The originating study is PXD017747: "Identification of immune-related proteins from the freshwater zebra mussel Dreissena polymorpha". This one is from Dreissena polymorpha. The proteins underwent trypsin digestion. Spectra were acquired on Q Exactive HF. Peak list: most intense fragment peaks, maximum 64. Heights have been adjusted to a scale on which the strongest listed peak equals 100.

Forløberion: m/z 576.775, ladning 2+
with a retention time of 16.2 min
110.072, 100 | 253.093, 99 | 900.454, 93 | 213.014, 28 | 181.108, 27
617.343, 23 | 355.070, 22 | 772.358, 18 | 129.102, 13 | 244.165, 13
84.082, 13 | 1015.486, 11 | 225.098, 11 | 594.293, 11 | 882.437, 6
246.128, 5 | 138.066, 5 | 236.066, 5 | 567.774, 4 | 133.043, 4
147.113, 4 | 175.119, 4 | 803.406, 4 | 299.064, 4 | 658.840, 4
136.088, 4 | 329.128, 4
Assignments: 147.113 = y1, 244.165 = y2, 803.406 = y7, 900.454 = y8, 1015.486 = y9, 253.093 = b2, 129.102 = y1-H2O, 882.437 = y8-H2O, 225.098 = a2, 567.774 = prec-H2O 2+, 84.082 = imm(K-NH3), 110.072 = imm(H)
Top hit: HDPADHLTPK plus a sodium ion in place of a proton (+21.982 Da), site not determined, highly likely
From protein: Reelin (DPMN_131701, A0A9D4FR46); Residues: 2204-2213; Protein's organism: Dreissena polymorpha